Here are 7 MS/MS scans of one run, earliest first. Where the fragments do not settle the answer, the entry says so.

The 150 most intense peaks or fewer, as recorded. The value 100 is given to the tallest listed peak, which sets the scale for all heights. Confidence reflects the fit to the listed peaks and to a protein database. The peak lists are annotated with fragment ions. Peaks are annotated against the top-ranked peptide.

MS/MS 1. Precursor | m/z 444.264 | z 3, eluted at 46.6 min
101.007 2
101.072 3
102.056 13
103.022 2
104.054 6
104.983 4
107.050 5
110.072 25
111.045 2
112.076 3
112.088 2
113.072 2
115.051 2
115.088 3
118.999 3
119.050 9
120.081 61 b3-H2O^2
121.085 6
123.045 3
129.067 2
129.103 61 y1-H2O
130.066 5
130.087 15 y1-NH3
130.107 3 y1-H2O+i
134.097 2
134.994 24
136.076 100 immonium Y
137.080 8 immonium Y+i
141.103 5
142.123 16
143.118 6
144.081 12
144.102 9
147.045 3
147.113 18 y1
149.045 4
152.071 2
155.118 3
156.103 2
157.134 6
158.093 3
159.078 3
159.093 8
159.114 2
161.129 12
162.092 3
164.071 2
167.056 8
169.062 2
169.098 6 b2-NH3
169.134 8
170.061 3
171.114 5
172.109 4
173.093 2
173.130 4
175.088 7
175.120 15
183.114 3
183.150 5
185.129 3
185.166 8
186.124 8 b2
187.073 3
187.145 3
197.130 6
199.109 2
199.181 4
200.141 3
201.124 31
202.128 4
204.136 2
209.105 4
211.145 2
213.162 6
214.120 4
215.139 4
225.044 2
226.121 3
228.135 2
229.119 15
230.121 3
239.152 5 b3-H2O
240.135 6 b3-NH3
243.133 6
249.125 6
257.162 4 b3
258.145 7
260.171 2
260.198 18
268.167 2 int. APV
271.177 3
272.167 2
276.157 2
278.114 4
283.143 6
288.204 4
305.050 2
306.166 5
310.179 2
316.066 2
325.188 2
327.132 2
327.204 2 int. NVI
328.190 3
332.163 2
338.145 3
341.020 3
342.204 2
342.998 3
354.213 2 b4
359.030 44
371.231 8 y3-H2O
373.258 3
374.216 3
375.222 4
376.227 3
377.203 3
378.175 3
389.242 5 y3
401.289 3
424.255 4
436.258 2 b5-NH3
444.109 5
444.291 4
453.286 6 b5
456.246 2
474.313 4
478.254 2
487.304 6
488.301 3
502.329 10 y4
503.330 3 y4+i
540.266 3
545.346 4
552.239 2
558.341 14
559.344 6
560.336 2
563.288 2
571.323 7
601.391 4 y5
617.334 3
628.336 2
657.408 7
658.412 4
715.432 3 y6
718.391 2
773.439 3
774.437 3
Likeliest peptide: GKAPVYNVIE(me)VK
Chance of being right: 0.30

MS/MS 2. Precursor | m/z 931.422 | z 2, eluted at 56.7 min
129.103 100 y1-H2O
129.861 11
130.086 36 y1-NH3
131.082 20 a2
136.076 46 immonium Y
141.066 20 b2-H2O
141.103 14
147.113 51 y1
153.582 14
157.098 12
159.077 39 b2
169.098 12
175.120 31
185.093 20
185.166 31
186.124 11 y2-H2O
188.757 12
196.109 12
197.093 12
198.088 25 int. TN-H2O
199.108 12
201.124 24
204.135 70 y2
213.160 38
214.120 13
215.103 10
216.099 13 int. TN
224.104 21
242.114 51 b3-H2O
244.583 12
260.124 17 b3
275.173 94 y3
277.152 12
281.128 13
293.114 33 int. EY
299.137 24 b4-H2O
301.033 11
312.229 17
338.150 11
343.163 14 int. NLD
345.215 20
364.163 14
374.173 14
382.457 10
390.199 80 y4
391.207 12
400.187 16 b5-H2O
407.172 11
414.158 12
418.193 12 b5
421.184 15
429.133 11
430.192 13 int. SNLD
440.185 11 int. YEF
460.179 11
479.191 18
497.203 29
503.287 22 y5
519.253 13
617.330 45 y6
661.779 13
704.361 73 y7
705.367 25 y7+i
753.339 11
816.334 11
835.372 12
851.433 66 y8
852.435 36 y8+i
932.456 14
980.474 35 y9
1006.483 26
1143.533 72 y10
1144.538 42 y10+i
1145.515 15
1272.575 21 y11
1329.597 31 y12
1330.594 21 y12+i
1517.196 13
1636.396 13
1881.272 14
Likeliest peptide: GTTGTNGEYEFSNLDAGK isolated at M+1
Chance of being right: 0.98

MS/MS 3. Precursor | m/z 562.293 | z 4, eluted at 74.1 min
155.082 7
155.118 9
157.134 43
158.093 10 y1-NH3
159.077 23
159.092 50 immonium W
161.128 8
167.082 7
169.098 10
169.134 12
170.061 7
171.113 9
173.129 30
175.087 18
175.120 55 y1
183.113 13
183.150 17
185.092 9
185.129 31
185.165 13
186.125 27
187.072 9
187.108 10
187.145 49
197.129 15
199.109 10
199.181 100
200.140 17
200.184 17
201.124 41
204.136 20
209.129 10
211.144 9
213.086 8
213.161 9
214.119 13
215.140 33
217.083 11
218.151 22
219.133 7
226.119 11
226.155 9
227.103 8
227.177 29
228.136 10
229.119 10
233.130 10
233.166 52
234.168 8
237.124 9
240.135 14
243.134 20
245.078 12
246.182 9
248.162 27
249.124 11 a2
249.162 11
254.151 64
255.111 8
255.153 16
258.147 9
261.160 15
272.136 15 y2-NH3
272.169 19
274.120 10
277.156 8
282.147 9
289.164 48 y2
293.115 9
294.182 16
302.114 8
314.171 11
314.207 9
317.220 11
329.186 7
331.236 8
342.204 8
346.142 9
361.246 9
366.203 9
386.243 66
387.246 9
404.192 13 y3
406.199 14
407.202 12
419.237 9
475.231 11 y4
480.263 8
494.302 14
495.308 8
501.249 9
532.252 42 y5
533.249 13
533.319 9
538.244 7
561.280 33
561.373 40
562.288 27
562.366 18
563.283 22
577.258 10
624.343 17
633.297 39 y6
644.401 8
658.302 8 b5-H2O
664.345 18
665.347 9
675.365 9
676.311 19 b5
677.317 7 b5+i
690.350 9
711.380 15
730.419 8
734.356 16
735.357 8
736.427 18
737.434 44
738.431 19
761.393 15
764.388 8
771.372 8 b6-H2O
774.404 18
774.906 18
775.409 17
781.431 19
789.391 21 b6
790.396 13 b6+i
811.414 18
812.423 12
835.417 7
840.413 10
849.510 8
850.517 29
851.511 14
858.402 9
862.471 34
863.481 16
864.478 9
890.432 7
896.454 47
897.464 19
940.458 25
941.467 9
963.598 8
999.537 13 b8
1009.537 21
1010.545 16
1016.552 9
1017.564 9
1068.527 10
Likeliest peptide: EFRENLPLKDWALTGADNR isolated at M+1
Chance of being right: 0.99

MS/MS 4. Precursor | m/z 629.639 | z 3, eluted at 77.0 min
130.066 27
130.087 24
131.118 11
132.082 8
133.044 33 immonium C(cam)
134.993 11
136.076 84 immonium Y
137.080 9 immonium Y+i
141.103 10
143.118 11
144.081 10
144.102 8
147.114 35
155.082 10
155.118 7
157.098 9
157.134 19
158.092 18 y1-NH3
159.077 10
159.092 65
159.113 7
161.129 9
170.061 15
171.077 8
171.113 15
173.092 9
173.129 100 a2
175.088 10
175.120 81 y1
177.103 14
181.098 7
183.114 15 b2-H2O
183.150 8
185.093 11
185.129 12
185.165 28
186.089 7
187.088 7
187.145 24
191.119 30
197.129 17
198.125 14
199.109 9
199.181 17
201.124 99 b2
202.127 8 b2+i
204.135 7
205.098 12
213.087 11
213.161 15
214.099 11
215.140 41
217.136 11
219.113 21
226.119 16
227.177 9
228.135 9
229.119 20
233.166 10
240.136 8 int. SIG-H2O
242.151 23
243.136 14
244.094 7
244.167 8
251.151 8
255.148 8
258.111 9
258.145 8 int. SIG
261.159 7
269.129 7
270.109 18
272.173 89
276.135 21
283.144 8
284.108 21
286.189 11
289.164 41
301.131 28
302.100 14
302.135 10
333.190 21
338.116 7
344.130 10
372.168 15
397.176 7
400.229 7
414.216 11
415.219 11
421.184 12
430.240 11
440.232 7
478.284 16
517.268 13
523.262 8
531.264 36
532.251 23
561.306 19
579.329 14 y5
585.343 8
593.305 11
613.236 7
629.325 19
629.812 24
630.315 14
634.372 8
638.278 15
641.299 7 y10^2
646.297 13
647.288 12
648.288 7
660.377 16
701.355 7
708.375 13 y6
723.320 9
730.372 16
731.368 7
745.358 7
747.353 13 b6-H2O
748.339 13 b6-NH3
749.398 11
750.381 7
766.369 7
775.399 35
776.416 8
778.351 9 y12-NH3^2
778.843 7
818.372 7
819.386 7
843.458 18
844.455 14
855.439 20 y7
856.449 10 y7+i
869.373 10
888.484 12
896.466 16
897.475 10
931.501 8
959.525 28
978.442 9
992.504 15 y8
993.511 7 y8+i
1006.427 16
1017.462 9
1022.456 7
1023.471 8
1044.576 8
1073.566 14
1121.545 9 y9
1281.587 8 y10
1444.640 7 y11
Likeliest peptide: TVLQYC(cam)EHFESIGFR isolated at M+1
Chance of being right: 0.99

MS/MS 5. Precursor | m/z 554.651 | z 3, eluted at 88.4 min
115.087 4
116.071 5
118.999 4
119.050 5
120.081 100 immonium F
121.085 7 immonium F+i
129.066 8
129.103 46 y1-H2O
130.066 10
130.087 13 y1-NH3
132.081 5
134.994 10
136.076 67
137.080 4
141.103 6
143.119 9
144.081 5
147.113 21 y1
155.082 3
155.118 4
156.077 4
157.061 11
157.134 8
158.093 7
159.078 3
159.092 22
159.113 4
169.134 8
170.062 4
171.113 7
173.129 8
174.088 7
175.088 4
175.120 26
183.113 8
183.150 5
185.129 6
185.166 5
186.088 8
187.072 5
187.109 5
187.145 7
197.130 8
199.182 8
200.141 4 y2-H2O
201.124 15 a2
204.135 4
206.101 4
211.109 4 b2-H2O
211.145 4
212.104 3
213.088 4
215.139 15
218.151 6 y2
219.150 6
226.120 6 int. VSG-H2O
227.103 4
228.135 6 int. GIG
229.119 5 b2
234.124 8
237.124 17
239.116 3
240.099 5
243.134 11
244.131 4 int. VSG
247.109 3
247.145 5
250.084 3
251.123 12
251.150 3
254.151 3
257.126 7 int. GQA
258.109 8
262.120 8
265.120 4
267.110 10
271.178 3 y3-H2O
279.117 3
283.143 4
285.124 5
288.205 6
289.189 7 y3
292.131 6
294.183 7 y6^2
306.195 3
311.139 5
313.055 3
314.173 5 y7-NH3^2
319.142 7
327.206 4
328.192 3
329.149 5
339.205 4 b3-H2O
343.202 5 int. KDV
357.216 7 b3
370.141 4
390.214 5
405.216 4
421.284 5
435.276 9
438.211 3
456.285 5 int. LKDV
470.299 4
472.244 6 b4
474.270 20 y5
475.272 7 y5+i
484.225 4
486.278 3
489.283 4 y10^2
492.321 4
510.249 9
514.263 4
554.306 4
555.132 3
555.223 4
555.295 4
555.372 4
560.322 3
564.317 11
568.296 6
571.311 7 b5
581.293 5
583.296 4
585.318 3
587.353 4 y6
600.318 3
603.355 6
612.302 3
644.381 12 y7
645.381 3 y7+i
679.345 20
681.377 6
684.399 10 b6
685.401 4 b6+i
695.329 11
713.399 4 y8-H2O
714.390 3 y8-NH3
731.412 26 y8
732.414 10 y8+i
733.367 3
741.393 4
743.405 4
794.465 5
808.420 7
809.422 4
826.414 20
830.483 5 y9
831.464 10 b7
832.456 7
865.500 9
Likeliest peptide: DLKDVLFVSGIGQAAK isolated at M+1
Chance of being right: 0.99

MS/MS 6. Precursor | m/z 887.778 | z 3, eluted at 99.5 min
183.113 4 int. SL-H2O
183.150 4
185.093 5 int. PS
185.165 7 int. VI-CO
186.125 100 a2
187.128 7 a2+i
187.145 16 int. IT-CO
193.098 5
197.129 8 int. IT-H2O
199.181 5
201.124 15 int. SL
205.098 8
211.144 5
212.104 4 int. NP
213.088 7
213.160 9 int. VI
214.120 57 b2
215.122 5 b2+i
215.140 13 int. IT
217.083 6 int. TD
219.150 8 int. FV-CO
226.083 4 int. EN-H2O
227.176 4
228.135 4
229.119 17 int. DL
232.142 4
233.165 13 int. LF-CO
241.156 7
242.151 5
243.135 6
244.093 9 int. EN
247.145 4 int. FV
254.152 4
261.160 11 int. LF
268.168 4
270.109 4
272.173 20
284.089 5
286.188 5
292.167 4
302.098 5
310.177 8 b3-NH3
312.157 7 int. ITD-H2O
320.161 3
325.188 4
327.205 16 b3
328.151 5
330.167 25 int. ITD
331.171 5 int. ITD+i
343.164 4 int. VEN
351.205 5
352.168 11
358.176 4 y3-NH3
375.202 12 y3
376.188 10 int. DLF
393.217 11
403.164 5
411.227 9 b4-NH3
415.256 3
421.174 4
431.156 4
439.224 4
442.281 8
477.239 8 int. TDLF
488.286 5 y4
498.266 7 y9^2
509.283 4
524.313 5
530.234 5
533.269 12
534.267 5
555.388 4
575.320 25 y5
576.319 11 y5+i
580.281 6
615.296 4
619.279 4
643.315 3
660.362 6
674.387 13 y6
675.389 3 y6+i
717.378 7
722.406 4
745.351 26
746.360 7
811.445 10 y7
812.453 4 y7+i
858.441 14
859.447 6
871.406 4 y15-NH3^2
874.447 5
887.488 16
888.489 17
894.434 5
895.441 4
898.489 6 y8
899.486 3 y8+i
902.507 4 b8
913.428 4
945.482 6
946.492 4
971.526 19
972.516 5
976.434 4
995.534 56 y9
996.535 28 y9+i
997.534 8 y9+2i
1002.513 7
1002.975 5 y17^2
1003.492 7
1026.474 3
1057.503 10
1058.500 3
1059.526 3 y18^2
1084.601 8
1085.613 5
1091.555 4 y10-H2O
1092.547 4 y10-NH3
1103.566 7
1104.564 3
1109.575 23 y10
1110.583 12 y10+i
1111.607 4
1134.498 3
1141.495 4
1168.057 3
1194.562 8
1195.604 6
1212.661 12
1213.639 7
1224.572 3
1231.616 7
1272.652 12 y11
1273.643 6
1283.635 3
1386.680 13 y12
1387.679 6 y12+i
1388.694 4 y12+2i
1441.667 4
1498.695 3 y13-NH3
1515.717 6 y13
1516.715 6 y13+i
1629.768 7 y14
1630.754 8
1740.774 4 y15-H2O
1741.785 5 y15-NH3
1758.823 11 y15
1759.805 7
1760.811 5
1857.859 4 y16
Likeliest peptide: NVITDLFVENENYNPSHVSLAER isolated at M+1
Chance of being right: 0.99

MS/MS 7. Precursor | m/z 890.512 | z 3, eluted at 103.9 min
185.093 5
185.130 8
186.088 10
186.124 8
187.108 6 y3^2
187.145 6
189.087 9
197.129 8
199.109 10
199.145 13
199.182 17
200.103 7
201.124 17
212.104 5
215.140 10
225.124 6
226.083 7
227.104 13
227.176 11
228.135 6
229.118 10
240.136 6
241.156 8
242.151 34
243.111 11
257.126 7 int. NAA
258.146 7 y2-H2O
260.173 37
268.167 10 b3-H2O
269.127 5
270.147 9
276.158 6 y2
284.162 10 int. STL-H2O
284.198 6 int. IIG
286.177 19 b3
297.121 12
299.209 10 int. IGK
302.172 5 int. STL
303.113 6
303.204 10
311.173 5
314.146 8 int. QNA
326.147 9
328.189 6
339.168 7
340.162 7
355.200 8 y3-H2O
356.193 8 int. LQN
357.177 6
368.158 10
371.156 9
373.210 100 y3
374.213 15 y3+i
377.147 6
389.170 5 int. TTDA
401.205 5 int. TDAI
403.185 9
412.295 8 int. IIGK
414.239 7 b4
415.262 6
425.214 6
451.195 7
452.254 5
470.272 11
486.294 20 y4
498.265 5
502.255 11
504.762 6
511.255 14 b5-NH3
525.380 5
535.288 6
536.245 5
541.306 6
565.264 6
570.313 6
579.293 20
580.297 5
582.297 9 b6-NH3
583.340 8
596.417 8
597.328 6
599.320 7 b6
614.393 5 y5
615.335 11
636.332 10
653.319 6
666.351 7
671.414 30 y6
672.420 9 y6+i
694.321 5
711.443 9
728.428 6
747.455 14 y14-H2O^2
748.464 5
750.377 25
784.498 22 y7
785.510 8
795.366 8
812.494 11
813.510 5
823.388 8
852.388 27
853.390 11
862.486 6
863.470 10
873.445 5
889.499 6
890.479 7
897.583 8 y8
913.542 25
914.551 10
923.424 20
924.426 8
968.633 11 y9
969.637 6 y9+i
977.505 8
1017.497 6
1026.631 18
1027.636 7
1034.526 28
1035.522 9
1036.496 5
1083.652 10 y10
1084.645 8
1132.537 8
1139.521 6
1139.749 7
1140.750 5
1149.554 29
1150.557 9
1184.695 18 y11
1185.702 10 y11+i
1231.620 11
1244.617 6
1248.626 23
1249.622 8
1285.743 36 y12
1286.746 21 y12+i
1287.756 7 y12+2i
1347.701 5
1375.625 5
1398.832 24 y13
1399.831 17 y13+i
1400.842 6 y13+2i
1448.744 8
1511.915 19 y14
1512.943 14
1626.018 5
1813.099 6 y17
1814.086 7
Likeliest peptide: TALQNAASVSTLLLTTDAIIGKIPEK isolated at M+1
Chance of being right: 0.95

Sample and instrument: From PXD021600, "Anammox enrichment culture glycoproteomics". Species listed for the study: Candidatus Kuenenia stuttgartensis and Candidatus Brocadia sapporoensis. Sample conditions: material: enrichment culture biomass. Enzyme used for proteolysis: trypsin. Spectra were acquired by HCD fragmentation; the instrument was Q Exactive.